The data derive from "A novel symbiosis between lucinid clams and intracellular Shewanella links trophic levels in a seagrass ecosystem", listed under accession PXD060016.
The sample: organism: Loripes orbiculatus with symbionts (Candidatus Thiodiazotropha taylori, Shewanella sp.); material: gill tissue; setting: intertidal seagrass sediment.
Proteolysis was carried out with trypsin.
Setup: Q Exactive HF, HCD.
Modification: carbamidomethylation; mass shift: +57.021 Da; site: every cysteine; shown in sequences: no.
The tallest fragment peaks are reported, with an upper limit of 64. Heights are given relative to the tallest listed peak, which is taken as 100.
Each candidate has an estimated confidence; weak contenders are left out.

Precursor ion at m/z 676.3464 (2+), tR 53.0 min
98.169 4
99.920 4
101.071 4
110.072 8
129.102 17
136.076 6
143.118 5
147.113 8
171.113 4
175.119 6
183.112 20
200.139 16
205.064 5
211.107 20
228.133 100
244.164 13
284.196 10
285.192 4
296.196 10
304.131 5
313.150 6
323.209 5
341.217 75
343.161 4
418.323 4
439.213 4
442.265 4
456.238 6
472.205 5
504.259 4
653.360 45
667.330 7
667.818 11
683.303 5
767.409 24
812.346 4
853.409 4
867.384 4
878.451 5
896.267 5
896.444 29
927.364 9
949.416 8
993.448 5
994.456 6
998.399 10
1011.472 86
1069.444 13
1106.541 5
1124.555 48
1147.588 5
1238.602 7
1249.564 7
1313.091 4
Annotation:
y1 147.11
y2 244.16
y4 442.27
y6 653.36
y7 767.41
y8 896.44
y10 1124.56
y11 1238.60
b2 228.13
b3 341.22
b9 1011.47
y1-H2O 129.10
y10-H2O 1106.54
b2-NH3 211.11
b3-H2O 323.21
b4-NH3 439.21
a2 200.14
internal-PNT 313.15
internal-NID 343.16
internal-NIDE 472.21
Assignment: LNIDENPNTPPK
Estimated probability: 0.99
Modified residues: none; Calculated mass: 1350.6779 Da; Intensity explained: 70%; Bonds covered: 10 of 11; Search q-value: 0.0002; Neutral mass: 1350.678 Da; Residues whose order the peaks leave open: P7-N8